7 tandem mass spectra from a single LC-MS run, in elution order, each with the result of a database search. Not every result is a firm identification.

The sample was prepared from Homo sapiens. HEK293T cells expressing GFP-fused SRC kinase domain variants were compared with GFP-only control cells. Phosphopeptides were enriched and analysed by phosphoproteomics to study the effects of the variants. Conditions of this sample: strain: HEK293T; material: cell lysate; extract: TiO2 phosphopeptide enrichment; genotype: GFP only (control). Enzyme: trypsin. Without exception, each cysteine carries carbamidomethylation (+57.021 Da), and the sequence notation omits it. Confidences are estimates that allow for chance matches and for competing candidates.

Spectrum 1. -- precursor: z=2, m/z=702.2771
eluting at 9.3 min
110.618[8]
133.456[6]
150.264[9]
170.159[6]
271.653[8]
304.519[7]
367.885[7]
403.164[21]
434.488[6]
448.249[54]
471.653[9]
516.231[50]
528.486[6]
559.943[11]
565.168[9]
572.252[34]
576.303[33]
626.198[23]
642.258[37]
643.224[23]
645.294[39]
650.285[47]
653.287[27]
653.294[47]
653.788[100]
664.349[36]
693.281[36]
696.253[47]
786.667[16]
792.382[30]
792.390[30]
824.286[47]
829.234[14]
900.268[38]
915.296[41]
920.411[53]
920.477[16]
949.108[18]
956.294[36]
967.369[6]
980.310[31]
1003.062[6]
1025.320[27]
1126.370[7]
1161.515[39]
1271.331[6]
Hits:
1. GSGS[Phospho]DQESQSVSR	75%
2. GS[Phospho]GSDQESQSVSR	10%
Localization is not certain.
Peak identities (top candidate): 448.25 y4 | 576.30 y5 | 643.22 b7-H3PO4 | 653.29 p-H3PO4 2+ | 693.28 p-H2O 2+ | 792.38 y7 | 956.29 b9 | 1025.32 b10-H2O | 1161.52 y11-H3PO4

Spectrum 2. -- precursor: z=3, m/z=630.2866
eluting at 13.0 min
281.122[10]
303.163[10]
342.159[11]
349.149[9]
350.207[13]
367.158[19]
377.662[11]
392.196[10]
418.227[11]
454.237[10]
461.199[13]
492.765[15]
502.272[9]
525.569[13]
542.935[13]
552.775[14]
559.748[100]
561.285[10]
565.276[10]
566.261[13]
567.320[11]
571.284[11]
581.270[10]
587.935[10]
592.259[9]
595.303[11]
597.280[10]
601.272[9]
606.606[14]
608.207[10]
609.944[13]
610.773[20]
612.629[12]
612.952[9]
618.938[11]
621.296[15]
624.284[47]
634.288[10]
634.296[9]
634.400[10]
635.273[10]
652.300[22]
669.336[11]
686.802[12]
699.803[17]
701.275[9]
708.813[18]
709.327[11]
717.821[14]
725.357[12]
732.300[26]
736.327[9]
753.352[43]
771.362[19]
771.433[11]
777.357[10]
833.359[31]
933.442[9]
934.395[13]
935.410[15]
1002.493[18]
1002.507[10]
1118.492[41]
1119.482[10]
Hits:
1. QPASAQSTPSTTPHSS[Phospho]PK	45%
2. QPASAQSTPSTT[Phospho]PHSSPK	25%
3. QPASAQSTPSTTPHS[Phospho]SPK	20%
Localization is not certain.
Peak identities (top candidate): 367.16 b4-NH3 | 559.75 y10 2+ | 561.29 y11-H3PO4 2+ | 565.28 b6-H2O | 566.26 b6-NH3 | 601.27 y11-H2O 2+ | 621.30 internal PSTTPH | 624.28 p-H2O 3+ | 652.30 b7-H2O | 708.81 y13-H2O 2+ | 717.82 y13 2+ | 732.30 y6 | 753.35 b8-H2O | 771.36 b8 | 833.36 y7 | 934.40 y8 | 1118.49 y10

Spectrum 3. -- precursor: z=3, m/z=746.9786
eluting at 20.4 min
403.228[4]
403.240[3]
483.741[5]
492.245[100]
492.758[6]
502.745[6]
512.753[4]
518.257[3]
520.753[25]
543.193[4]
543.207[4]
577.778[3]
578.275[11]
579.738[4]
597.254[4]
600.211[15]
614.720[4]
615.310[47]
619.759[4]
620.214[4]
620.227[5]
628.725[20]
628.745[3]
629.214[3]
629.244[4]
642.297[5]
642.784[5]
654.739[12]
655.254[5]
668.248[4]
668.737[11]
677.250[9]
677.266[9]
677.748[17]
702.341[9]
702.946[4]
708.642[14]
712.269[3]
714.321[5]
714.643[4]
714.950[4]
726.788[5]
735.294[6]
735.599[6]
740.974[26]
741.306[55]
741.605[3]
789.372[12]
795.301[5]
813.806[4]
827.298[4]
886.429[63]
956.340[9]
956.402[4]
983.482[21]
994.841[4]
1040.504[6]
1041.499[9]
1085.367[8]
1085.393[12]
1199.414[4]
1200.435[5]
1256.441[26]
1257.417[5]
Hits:
1. TEARS[Phospho]SDEENGPPSSPDLDR	40%
2. T[Phospho]EARSSDEENGPPSSPDLDR	30%
3. TEARSS[Phospho]DEENGPPSSPDLDR	30%
Localization is not certain.
Peak identities (top candidate): 403.23 y3 | 492.25 y9 2+ | 518.26 y4 | 520.75 y10 2+ | 543.19 b9 2+ | 577.78 y11 2+ | 579.74 b11-H3PO4 2+ | 600.21 b10 2+ | 615.31 y5 | 620.21 b11-NH3 2+ | 628.73 b11 2+ | 642.30 y12 2+ | 668.25 b12-H2O 2+ | 668.74 b12-NH3 2+ | 677.25 b12 2+ | 702.34 y6 | 712.27 b6 | 714.32 p-H3PO4 3+ | 740.97 p-H2O 3+ | 741.31 p-NH3 3+ | 789.37 y7 | 827.30 b7 | 886.43 y8 | 956.34 b8 | 983.48 y9 | 1040.50 y10 | 1085.37 b9 | 1199.41 b10 | 1256.44 b11

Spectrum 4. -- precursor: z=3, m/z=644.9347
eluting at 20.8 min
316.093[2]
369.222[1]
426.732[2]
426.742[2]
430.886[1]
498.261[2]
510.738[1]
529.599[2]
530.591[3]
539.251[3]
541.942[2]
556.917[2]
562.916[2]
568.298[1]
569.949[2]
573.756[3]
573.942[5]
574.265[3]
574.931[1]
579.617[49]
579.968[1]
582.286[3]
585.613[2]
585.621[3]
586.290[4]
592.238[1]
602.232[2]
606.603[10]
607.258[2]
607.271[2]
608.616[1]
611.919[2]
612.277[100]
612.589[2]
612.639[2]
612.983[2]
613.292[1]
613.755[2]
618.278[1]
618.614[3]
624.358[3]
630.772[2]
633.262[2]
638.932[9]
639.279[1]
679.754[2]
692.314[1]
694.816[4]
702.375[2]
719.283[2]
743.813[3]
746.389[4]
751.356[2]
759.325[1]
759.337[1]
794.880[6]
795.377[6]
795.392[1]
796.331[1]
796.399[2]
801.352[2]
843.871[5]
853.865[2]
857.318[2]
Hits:
1. DMSLKDS[Phospho]GS[Phospho]DLSHRPK	95%
Peak identities: 316.09 b3-H2O | 369.22 y6 2+ | 426.74 y7 2+ | 562.92 y14 3+ | 612.28 p-H3PO4 3+ | 624.36 y5 | 630.77 y11-H3PO4 2+ | 638.93 p-H2O 3+ | 679.75 y11 2+ | 694.82 y12-H3PO4 2+ | 743.81 y12 2+ | 751.36 y13-H3PO4 2+ | 759.34 b7-H3PO4 | 794.88 y14-H3PO4 2+ | 795.38 y14-H3PO4 2+ M+1 | 796.33 b14-H3PO4 2+ | 843.87 y14 2+ | 857.32 b7

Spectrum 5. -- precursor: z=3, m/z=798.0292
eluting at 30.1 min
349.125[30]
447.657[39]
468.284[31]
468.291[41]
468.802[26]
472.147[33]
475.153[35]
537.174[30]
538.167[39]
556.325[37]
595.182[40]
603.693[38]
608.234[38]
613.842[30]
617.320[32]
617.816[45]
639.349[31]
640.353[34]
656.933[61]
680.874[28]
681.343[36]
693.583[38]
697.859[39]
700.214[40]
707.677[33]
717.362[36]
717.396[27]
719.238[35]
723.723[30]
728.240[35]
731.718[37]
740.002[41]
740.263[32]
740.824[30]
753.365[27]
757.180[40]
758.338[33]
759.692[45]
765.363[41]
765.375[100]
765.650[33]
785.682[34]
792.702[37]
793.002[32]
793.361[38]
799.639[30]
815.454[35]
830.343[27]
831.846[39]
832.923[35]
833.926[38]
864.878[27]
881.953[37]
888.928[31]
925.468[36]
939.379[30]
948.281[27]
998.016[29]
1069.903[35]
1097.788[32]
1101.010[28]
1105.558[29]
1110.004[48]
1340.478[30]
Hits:
1. SSGS[Phospho]GSSVADERVDYVVVDQQK	20%
2. S[Phospho]SGSGSSVADERVDYVVVDQQK	15%
3. SS[Phospho]GSGSSVADERVDYVVVDQQK	15%
4. SSGSGS[Phospho]SVADERVDYVVVDQQK	5%
Localization is not certain.
Peak identities (top candidate): 617.32 y5 | 740.00 y20 3+ | 765.36 p-H3PO4 3+ | 815.45 y7 | 830.34 b16-NH3 2+ | 881.95 y15 2+ | 888.93 b18-H3PO4 2+ | 925.47 y16 2+ | 1101.01 y20-NH3 2+

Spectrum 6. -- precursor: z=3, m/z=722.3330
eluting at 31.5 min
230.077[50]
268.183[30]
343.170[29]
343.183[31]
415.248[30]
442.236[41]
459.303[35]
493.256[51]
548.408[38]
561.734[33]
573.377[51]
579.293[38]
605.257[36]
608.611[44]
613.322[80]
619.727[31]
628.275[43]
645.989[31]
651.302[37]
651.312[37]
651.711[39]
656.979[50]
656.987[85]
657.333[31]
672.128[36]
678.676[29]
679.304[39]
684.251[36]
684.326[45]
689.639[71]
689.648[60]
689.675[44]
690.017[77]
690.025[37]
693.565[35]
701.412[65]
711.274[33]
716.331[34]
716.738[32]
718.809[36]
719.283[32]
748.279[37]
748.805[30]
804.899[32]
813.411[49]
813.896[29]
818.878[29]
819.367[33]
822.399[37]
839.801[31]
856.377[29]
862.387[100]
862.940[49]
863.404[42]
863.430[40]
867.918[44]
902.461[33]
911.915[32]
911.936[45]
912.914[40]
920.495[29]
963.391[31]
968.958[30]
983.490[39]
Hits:
1. DNLVSSIHTDDS[Phospho]LEVERR	85%
Peak identities: 230.08 b2 | 442.24 b4 | 493.26 y8-H3PO4 2+ | 689.68 p-H3PO4 3+ | 716.33 p-H2O 3+ | 718.81 y11 2+ | 813.41 y14-H3PO4 2+ | 818.88 y13 2+ | 862.39 y14 2+ | 862.94 y15-H3PO4 2+ | 911.92 y15 2+

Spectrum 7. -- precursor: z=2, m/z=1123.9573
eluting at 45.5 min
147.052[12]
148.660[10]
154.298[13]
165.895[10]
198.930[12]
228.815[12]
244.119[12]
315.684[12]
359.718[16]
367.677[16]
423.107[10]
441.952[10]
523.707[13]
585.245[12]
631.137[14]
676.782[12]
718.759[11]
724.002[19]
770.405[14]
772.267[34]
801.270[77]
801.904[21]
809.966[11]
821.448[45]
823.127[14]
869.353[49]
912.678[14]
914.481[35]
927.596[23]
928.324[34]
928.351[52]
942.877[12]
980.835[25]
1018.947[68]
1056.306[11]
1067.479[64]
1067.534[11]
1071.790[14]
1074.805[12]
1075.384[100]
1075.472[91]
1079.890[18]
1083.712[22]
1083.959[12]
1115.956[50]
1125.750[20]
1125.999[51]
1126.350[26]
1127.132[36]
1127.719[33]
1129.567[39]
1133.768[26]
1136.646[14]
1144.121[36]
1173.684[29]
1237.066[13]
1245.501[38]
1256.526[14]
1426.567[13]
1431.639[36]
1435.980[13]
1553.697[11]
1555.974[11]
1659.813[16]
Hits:
1. [Gln->pyro-Glu]-QRSSDY[Phospho]QFPSS[Phospho]PFTDTLK	40%
2. [Gln->pyro-Glu]-QRSSDY[Phospho]QFPS[Phospho]SPFTDTLK	15%
Localization is not certain.
Peak identities (top candidate): 821.45 y7 | 928.32 b7 | 1075.38 b8 | 1075.47 y9